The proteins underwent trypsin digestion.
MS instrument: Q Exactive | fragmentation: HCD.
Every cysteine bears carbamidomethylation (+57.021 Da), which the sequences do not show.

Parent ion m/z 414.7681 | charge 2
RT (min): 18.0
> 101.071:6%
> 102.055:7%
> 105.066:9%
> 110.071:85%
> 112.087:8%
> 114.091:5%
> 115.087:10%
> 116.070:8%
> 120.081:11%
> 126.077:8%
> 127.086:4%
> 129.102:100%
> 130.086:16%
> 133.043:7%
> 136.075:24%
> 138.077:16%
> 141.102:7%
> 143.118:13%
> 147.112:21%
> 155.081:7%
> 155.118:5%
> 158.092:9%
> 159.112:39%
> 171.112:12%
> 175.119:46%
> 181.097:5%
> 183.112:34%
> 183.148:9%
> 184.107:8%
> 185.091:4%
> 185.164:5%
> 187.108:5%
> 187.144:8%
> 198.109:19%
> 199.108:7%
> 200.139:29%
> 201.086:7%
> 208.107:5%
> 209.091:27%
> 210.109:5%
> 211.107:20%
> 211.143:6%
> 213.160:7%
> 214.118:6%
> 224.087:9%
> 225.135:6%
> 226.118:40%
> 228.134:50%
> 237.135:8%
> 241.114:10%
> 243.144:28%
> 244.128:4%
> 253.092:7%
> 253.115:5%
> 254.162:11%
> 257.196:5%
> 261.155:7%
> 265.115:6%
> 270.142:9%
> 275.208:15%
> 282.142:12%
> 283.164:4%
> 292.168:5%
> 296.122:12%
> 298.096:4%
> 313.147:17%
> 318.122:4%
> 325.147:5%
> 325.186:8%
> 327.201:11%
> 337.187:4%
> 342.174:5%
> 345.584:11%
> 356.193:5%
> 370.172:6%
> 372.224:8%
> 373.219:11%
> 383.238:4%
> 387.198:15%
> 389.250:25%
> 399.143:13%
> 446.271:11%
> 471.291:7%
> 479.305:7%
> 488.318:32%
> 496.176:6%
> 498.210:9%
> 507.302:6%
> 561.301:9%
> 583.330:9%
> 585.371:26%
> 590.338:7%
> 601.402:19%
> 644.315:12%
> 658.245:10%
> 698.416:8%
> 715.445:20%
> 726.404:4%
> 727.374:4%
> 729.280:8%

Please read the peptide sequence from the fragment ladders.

The neutral mass calculated from the precursor m/z 414.7681 and charge 2+ is 827.522 Da.

The y ions, taken from the C-terminus, build up from water plus a proton (19.018):
y1 147.112: +128.094 = K
y2 275.208: +128.096 = K
y3 389.250: +114.042 = N
y4 488.318: +99.068 = V
y5 601.402: +113.084 = L/I
y6 715.445: +114.043 = N
How far from the last y ion to MH+? 113.08 = L/I

Matched peptide: LNIVNKK. Calculated mass: 827.523 Da. The steps do not tell L from I, so the letters chosen there are not shown by the ladders.

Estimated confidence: near certain
Ion assignments:
ion	m/z
y1-H2O	129.10
y1-NH3	130.09
y1	147.11
a2	200.14
b2-NH3	211.11
b2	228.13
y2-H2O	257.20
y2	275.21
int(NIV)	327.20
y3-NH3	372.22
y3	389.25
y4-NH3	471.29
y4	488.32
y5	601.40
y6-NH3	698.42
y6	715.45